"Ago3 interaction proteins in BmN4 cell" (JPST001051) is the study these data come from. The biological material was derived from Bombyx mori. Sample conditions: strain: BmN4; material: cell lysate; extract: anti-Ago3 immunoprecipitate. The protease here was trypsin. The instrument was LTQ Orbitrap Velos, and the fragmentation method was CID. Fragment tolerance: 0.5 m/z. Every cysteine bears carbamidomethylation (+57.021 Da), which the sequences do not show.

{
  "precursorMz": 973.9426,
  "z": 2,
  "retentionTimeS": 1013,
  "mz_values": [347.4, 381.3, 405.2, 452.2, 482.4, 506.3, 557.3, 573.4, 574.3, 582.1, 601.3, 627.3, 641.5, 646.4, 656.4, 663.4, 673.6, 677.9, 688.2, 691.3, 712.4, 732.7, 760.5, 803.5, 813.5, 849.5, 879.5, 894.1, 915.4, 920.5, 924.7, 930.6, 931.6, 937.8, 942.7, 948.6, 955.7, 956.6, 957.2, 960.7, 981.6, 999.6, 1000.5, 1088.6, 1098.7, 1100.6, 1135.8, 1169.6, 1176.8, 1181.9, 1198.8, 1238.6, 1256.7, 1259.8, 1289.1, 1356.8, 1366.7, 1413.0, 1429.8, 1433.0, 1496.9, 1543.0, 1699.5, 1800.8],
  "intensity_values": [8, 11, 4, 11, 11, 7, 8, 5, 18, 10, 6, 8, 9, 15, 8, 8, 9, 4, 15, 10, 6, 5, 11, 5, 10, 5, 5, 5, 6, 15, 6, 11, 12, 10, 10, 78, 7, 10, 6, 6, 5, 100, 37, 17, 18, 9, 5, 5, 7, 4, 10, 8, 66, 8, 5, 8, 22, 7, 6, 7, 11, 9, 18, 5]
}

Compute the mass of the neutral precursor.
1945.871 Da, found by subtracting 1.00728 from the m/z and multiplying the difference by 2.

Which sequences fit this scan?
1. EFEEGVSAVGTEMEAFSK: high

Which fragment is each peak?
381.3 → y3
452.2 → y4
712.4 → y6
942.7 → y8
999.6 → y9
1098.7 → y10
1169.6 → y11
1256.7 → y12
691.3 → b6
849.5 → b8
948.6 → b9
1366.7 → b13
1800.8 → b17
981.6 → y9-H2O
1238.6 → y12-H2O
574.3 → b5-H2O
760.5 → b7-H2O
930.6 → b9-H2O
931.6 → b9-NH3
1088.6 → b11-H2O
663.4 → a6
920.5 → a9
1000.5 → y9 isotope

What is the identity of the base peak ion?
The ion y9 gives the peak at m/z 999.6; it corresponds to the last 9 residues (GTEMEAFSK), charge 1+.

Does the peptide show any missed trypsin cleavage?
Missed sites: 0.

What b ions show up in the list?
b6, b8, b9, b13 and b17.